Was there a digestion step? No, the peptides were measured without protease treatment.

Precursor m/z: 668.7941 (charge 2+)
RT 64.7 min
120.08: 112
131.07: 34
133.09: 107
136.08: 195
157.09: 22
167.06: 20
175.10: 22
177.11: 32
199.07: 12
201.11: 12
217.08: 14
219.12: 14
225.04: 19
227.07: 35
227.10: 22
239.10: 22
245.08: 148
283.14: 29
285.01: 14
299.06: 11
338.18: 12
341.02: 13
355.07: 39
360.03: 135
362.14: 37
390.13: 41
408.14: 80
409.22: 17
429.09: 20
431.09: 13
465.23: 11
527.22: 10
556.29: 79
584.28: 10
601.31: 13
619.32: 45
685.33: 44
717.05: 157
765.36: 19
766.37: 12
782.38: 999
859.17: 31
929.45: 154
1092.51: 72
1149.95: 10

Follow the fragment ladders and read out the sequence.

The uncharged mass of the precursor at m/z 668.7941 (2+) is 1335.574 Da.

The y series is read from the C-terminus and starts from water plus a proton (19.018):
y2 338.18: +319.16 = a gap that fits R + Y (order open)
y3 409.22: +71.04 = A
y4 556.29: +147.07 = F
y5 685.33: +129.04 = E
y6 782.38: +97.05 = P
y7 929.45: +147.07 = F
y8 1092.51: +163.06 = Y
Difference between MH+ and the last y ion: 244.07 = a gap that fits D + E, or M(+15.99) + P (order open)

Here is the b series, read from the N-terminus and starting from a proton (1.007):
b2 245.08: +244.07 = a gap that fits D + E, or M(+15.99) + P (order open)
b3 408.14: +163.06 = Y

These singly charged ions give only part of the sequence: [244.07 Da]YFPEFA[319.16 Da].

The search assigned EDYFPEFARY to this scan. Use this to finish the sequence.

The gap of 244.07 is ED, calculated 244.070.
The gap of 319.16 is RY, calculated 319.164.
Peptide mass: 1335.577 Da (calculated).

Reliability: 99%
Ions assigned:
ion	m/z
y(6)	782.38
imm Y	136.08
y(7)	929.45
b(2)	245.08
b(3)	408.14
y(4)	556.29
y(8)	1092.51
y(5)	685.33
b(3)-H2O	390.13
b(2)-H2O	227.07
int(PE)	227.10
y(6)-NH3	765.36
y(3)	409.22
a(2)	217.08
int(PEFAR)	601.31
y(2)	338.18
y(7)^2+	465.23